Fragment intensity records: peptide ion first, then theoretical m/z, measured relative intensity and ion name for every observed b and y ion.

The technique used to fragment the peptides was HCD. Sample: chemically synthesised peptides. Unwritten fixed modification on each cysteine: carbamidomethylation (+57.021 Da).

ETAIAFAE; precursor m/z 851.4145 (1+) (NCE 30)
	mz:148.060, y:50, annotation:y1
	mz:219.098, y:260, annotation:y2
	mz:231.098, y:70, annotation:b2
	mz:302.135, y:1000, annotation:b3
	mz:366.166, y:160, annotation:y3
	mz:415.219, y:370, annotation:b4
	mz:437.203, y:110, annotation:y4
	mz:486.256, y:360, annotation:b5
	mz:550.287, y:40, annotation:y5
	mz:633.324, y:90, annotation:b6

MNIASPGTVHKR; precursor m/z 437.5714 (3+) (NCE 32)
	mz:175.119, y:190, annotation:y1
	mz:220.640, y:30, annotation:y3(2+)
	mz:246.091, y:420, annotation:b2
	mz:303.214, y:80, annotation:y2
	mz:320.698, y:20, annotation:y5(2+)
	mz:349.209, y:100, annotation:y6(2+)
	mz:359.175, y:30, annotation:b3
	mz:397.735, y:1000, annotation:y7(2+)
	mz:440.273, y:180, annotation:y3
	mz:441.251, y:420, annotation:y8(2+)
	mz:476.770, y:90, annotation:y9(2+)
	mz:533.312, y:30, annotation:y10(2+)
	mz:539.341, y:80, annotation:y4
	mz:590.333, y:10, annotation:y11(2+)
	mz:640.389, y:110, annotation:y5
	mz:697.410, y:250, annotation:y6
	mz:794.463, y:410, annotation:y7
	mz:881.495, y:140, annotation:y8
	mz:952.532, y:180, annotation:y9

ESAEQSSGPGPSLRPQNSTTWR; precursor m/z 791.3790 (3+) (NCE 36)
	mz:175.119, y:270, annotation:y1
	mz:217.082, y:80, annotation:b2
	mz:288.119, y:140, annotation:b3
	mz:361.198, y:40, annotation:y2
	mz:417.162, y:50, annotation:b4
	mz:462.246, y:30, annotation:y3
	mz:495.244, y:20, annotation:y8(2+)
	mz:563.294, y:20, annotation:y4
	mz:573.294, y:60, annotation:y9(2+)
	mz:629.836, y:40, annotation:y10(2+)
	mz:650.326, y:40, annotation:y5
	mz:673.352, y:50, annotation:y11(2+)
	mz:721.879, y:220, annotation:y12(2+)
	mz:750.389, y:180, annotation:y13(2+)
	mz:764.369, y:50, annotation:y6
	mz:798.916, y:630, annotation:y14(2+)
	mz:827.426, y:620, annotation:y15(2+)
	mz:870.942, y:660, annotation:y16(2+)
	mz:892.427, y:70, annotation:y7
	mz:914.458, y:1000, annotation:y17(2+)
	mz:978.488, y:430, annotation:y18(2+)
	mz:989.480, y:350, annotation:y8
	mz:1043.009, y:160, annotation:y19(2+)
	mz:1078.528, y:50, annotation:y20(2+)
	mz:1653.846, y:10, annotation:y15

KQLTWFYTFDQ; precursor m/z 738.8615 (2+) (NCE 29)
	mz:147.076, y:680, annotation:y1
	mz:257.161, y:40, annotation:b2
	mz:262.103, y:1000, annotation:y2
	mz:370.245, y:140, annotation:b3
	mz:409.172, y:250, annotation:y3
	mz:471.293, y:140, annotation:b4
	mz:484.255, y:20, annotation:b7(2+)
	mz:510.219, y:190, annotation:y4
	mz:534.779, y:40, annotation:b8(2+)
	mz:657.372, y:210, annotation:b5
	mz:673.283, y:140, annotation:y5
	mz:804.440, y:270, annotation:b6
	mz:820.351, y:60, annotation:y6
	mz:967.504, y:250, annotation:b7
	mz:1006.430, y:30, annotation:y7
	mz:1068.551, y:190, annotation:b8
	mz:1215.620, y:140, annotation:b9
	mz:1330.647, y:170, annotation:b10